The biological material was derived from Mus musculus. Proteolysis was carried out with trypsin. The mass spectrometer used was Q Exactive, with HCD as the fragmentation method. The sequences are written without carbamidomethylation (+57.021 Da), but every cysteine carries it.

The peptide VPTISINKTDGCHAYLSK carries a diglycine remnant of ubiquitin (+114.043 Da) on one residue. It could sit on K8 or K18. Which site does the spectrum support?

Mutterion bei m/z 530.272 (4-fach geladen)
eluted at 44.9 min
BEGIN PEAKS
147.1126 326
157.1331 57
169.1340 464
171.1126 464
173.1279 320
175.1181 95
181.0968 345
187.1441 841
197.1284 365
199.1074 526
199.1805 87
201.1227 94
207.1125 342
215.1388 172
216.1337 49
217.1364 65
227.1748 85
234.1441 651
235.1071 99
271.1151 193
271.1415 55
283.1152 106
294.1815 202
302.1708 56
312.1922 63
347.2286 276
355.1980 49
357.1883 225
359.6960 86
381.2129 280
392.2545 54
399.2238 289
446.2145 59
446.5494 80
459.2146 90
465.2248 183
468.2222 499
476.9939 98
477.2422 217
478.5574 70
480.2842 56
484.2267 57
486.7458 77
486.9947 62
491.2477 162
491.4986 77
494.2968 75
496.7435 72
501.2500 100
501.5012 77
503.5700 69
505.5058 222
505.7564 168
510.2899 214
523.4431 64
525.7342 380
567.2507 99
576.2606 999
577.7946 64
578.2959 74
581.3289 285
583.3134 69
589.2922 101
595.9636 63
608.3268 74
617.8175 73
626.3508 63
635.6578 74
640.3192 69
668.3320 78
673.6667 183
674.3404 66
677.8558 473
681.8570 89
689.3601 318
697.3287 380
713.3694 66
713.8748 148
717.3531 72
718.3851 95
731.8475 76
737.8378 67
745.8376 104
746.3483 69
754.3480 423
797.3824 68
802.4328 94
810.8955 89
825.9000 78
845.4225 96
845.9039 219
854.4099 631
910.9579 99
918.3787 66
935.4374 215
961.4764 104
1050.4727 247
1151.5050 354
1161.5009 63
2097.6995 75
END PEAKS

It sits on K8: VPTISINK[GG]TDGCHAYLSK. Localization to K8 is in line with y2 at 234.1441, y8++ at 468.2222 and y10++ at 576.2606; localization to K18 is not.

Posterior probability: 0.99
Labelled peaks:
* 147.11 = y1
* 169.13 = a2
* 171.11 = int. PT-CO
* 173.13 = int. IS-CO
* 181.10 = int. PT-H2O
* 187.14 = int. TI-CO
* 197.13 = b2
* 199.11 = int. PT
* 201.12 = int. IS
* 207.11 = int. AY-CO
* 215.14 = int. TI
* 216.13 = y2-H2O
* 234.14 = y2
* 235.11 = int. AY
* 294.18 = int. PTI-H2O
* 302.17 = int. TIS
* 312.19 = int. PTI
* 347.23 = y3
* 357.19 = int. NK[GG]
* 359.70 = y6++
* 399.22 = int. PTIS
* 459.21 = y8-H2O++
* 465.22 = y11+++
* 468.22 = y8++
* 480.28 = b5-H2O
* 505.51 = y17++++
* 505.76 = y17++++ isotope
* 510.29 = y4
* 525.73 = y9++
* 567.25 = y10-H2O++
* 576.26 = y10++
* 581.33 = y5
* 583.31 = b10-H2O++
* 626.35 = int. PTISIN
* 673.67 = y17+++
* 697.33 = y11++
* 718.39 = y6
* 745.84 = y12-NH3++
* 754.35 = y12++
* 810.90 = y13++
* 845.90 = y14-NH3++
* 854.41 = y14++
* 910.96 = y15++
* 935.44 = y8
* 961.48 = y16++
* 1050.47 = y9
* 1151.51 = y10